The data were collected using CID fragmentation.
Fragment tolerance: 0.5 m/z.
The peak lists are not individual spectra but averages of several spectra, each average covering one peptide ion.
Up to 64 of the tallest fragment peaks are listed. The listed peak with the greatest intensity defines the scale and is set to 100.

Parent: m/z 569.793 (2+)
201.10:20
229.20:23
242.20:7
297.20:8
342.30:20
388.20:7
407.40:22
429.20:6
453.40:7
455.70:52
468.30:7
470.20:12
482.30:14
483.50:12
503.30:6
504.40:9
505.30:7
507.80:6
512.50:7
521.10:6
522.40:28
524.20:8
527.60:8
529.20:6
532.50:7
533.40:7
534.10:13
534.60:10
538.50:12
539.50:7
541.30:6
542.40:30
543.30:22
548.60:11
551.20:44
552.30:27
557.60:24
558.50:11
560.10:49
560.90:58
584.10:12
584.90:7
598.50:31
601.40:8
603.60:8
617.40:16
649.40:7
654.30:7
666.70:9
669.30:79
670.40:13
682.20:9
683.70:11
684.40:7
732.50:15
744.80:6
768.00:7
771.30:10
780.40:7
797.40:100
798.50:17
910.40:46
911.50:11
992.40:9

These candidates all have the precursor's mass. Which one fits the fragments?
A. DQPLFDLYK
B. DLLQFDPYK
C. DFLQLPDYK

Answer: B, DLLQFDPYK. Matching the b and y ions to the spectrum gives 5 for A, 13 for B and 5 for C.

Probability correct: 99%
Annotation:
201.10,a2
229.20,b2
342.30,b3
407.40,y3
453.40,b4-17
455.70,y7(2+)
470.20,b4
504.40,y4-18
512.50,y8(2+)
522.40,y4
560.90,prec-18(2+)
617.40,b5
669.30,y5
670.40,y5 13C
732.50,b6
780.40,y6-17
797.40,y6
798.50,y6 13C
910.40,y7
911.50,y7 13C
992.40,b8